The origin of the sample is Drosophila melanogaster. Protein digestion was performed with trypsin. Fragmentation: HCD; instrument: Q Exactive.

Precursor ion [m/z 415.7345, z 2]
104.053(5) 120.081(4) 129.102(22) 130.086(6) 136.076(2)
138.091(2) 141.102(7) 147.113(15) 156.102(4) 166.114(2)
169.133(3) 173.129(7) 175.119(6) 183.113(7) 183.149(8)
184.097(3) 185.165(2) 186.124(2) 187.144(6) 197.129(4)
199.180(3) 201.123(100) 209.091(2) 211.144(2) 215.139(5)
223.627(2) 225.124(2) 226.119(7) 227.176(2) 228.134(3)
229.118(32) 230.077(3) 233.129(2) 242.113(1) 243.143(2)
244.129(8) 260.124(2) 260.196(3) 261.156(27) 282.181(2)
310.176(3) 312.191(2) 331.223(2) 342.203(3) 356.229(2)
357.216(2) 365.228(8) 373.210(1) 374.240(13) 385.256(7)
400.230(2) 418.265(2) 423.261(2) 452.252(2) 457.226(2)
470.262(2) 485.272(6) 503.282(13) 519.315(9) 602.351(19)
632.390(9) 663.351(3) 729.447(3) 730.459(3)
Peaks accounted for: {"129.102": "y1-H2O", "130.086": "y1-NH3", "147.113": "y1", "201.123": "a2", "228.134": "int. IN", "229.118": "b2", "243.143": "y4-H2O 2+", "244.129": "y2-NH3", "261.156": "y2", "310.176": "b3-H2O", "342.203": "int. LVE", "356.229": "y3-H2O", "357.216": "y3-NH3", "374.240": "y3", "457.226": "b4", "485.272": "y4-H2O", "503.282": "y4", "602.351": "y5"}
Peptide call: DLVEINK
Estimated confidence: 98%
Modifications: none
Precursor mass error: -0.1 ppm
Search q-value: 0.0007
Precursor neutral mass: 829.454 Da
Stretches of unproven order: D1-L2